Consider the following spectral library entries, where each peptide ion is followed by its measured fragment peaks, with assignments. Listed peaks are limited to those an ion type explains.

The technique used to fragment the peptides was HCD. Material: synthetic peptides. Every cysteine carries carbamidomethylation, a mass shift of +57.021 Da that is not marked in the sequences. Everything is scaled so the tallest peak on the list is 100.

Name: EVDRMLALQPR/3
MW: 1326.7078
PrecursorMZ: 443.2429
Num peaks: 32
112.09 3 immonium R-NH3
157.13 7 internal LA-CO
158.09 5 y1-NH3
175.12 24 y1
185.13 4 internal LA
201.12 17 a2
241.62 12 b4-H2O²⁺
242.15 6 internal LQ
254.16 3 y2-H2O
255.14 26 y2-NH3
272.17 58 y2
326.13 3 b3-H2O
382.22 8 y3-H2O
383.20 13 y3-NH3
400.23 41 y3
482.24 100 b4-H2O
492.79 15 y8²⁺
500.24 7 b4
513.31 70 y4
550.31 47 y9²⁺
567.32 3 y5-NH3
584.35 87 y5
599.84 11 y10²⁺
613.28 65 b5-H2O
631.28 7 b5
697.43 14 y6
726.36 33 b6-H2O
744.37 5 b6
787.41 5 a7
797.40 36 b7-H2O
815.41 11 b7
910.48 6 b8-H2O
Estimated confidence: confident, 99%

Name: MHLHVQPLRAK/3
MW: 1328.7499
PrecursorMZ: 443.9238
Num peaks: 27
110.07 32 immonium H
129.10 52 y1-H2O
130.09 6 y1-NH3
147.11 12 y1
241.11 6 a2
269.11 26 b2
292.70 10 y5²⁺
348.22 9 y6-NH3²⁺
350.22 9 internal LHV
367.24 5 internal PLR
373.69 8 b6²⁺
382.19 17 b3
388.21 7 internal HLH
400.24 5 y10³⁺
474.79 16 y8²⁺
491.25 11 a4
519.25 26 b4
531.33 10 y9²⁺
567.37 9 y5-NH3
584.39 100 y5
590.32 6 a5
599.86 14 y10²⁺
618.32 11 b5
695.42 12 y6-NH3
712.45 19 y6
811.51 18 y7
948.57 9 y8
Estimated confidence: confident, 99%

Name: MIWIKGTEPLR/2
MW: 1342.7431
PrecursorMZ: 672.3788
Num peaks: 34
159.09 33 immonium W
175.12 8 y1
217.14 29 a2
242.19 5 internal IK
245.13 19 b2
272.18 13 internal IW-CO
300.17 10 internal IW
368.23 2 y3-NH3
385.26 18 y3
400.74 13 y7²⁺
413.26 1 internal IWI
428.27 3 internal WIK
431.21 76 b3
457.28 8 y8²⁺
514.30 5 y4
516.30 8 a4
541.31 2 y9-H2O²⁺
541.81 5 y9-NH3²⁺
544.30 18 b4
550.32 100 y9²⁺
606.86 12 y10²⁺
615.35 9 y5
655.36 3 b5-NH3
663.38 10 p-H2O²⁺
729.41 3 b6
783.44 1 y7-NH3
800.46 72 y7
830.47 2 b7
913.55 29 y8
941.48 1 b8-H2O
959.50 4 b8
1099.63 23 y9
1169.63 2 b10
1212.72 1 y10
Estimated confidence: confident, 99%

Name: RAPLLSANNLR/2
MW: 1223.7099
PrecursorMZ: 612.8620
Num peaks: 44
112.09 5 immonium R-NH3
141.10 2 internal AP-CO
157.11 13 y1-H2O
158.09 3 y1-NH3
169.10 3 internal AP
175.12 24 y1
183.15 3 internal PL-CO
200.15 5 a2
211.12 8 b2-NH3
211.14 3 internal PL
228.15 11 b2
271.18 4 y2-NH3
288.20 3 y2
385.22 3 y3-NH3
402.25 2 y3
438.29 4 b4
460.75 2 b9-NH3²⁺
469.27 3 b9²⁺
499.30 5 y9²⁺
516.29 2 y4
523.38 2 a5
525.81 2 b10²⁺
534.81 2 y10²⁺
551.37 10 b5
587.33 3 y5
603.86 15 p-H2O²⁺
604.35 100 p-NH3²⁺
638.40 5 b6
674.36 9 y6
681.44 2 a7
709.44 6 b7
787.44 9 y7
806.46 2 b8-NH3
823.48 8 b8
900.53 3 y8
909.53 2 a9
920.50 3 b9-NH3
937.52 10 b9
980.55 2 y9-NH3
997.58 28 y9
1022.61 8 a10
1050.61 8 b10
1051.60 4 y10-NH3
1068.62 18 y10
Estimated confidence: confident, 99%

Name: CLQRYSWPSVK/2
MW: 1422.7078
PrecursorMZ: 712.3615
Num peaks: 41
101.07 4 immonium Q
129.10 60 y1-H2O
130.09 37 y1-NH3
133.04 9 a1
136.07 10 immonium Y
147.11 52 y1
157.10 9 internal PS-CO
159.09 44 immonium W
167.08 22 internal PS-H2O
185.09 20 internal PS
228.17 6 y2-H2O
246.13 37 a2
246.18 36 y2
266.15 16 internal PSV-H2O
274.12 15 b2
284.16 5 internal PSV
333.21 13 y3
395.69 5 b6-H2O²⁺
404.69 5 b6²⁺
412.25 7 y4-H2O
430.27 49 y4
488.73 7 b7-H2O²⁺
497.73 8 b7²⁺
537.25 6 b8-H2O²⁺
541.25 8 b4-NH3
558.28 20 b4
616.35 6 y5
703.35 9 p-H2O²⁺
704.32 7 b5-NH3
721.34 16 b5
780.38 18 a6
790.37 13 b6-H2O
808.38 58 b6
966.46 100 a7
994.46 90 b7
1133.57 9 y9-NH3
1150.55 36 a9
1160.52 27 b9-H2O
1178.53 32 b9
1249.61 47 a10
1277.61 6 b10
Estimated confidence: confident, 99%